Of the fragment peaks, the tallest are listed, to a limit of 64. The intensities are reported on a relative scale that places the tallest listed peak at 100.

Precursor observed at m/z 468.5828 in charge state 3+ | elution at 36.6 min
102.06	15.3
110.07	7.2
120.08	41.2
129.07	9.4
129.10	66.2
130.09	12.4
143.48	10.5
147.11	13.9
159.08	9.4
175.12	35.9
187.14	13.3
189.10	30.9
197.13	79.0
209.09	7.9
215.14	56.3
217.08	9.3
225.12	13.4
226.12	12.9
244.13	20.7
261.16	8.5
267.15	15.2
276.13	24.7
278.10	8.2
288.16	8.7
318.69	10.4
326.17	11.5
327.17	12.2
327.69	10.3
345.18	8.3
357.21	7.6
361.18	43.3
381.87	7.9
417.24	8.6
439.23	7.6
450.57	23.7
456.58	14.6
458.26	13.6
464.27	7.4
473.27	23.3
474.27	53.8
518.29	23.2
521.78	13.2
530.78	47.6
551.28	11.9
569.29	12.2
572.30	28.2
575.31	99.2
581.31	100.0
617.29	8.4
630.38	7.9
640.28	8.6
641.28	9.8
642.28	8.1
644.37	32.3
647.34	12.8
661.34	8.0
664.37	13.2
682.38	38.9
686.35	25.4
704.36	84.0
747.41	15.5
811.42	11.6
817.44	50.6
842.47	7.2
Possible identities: {"ELTDKIETLE[Carbamidomethyl]R": "90%"}
Mods: carbamidomethylation on E10
Theoretical neutral mass: 1402.7304 Da
Taxon: Caenorhabditis elegans
Residues whose order the peaks leave open: E1-L2
Assignments:
y(9)++ 581.31
y(4)+ 575.31
y(5)+ 704.36
a(2)+ 215.14
y(3)+ 474.27
y(6)+ 817.44
y(8)++ 530.78
y(2)+ 361.18
b(6)-H2O+ 682.38
y(1)+ 175.12
y(9)-H2O++ 572.30
y(5)-H2O+ 686.35
y(7)++ 473.27
internal DK 244.13
a(1)+ 102.06
internal LTDK 458.26
b(2)-H2O+ 225.12
y(8)-H2O++ 521.78
b(5)-H2O+ 569.29
internal TDK-H2O 327.17
b(7)-H2O+ 811.42
b(3)-H2O+ 326.17
internal TD 217.08
y(4)++ 288.16
internal TDK 345.18
internal DKI 357.21
y(7)-H2O++ 464.27

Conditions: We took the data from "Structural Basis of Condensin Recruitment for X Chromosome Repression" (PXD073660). This one is from Caenorhabditis elegans. Protease used: trypsin. Mass spectrometer: Orbitrap Ascend.